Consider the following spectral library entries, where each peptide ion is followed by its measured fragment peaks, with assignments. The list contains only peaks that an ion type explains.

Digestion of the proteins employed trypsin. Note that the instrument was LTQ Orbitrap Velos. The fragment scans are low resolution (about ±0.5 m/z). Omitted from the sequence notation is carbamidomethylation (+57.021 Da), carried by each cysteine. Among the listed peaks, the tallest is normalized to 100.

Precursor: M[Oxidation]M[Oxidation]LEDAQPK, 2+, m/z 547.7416
244.15	51	y2
295.07	36	b2
443.30	71	y4
519.28	56	b4-H2O
652.25	44	b5
687.32	100	y6
800.40	96	y7
801.40	34	y7 13C
851.31	41	b7
Confidence: 0.99

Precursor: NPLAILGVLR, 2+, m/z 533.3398
288.19	9	y2
307.15	7	b3-H2O
308.17	9	b3-NH3
325.13	18	b3
379.21	16	b4-NH3
387.25	15	y3
396.24	26	b4
427.83	8	y8^2
444.28	100	y4
445.29	16	y4 13C
476.45	24	y9^2
492.28	13	b5-NH3
509.31	31	b5
510.42	11	b5 13C
524.38	47	precursor-H2O^2
557.37	43	y5
558.35	12	y5 13C
605.39	14	b6-NH3
622.36	56	b6
623.38	17	b6 13C
670.46	52	y6
671.42	17	y6 13C
679.37	11	b7
741.41	55	y7
742.43	18	y7 13C
778.44	7	b8
854.53	9	y8
Confidence: 0.99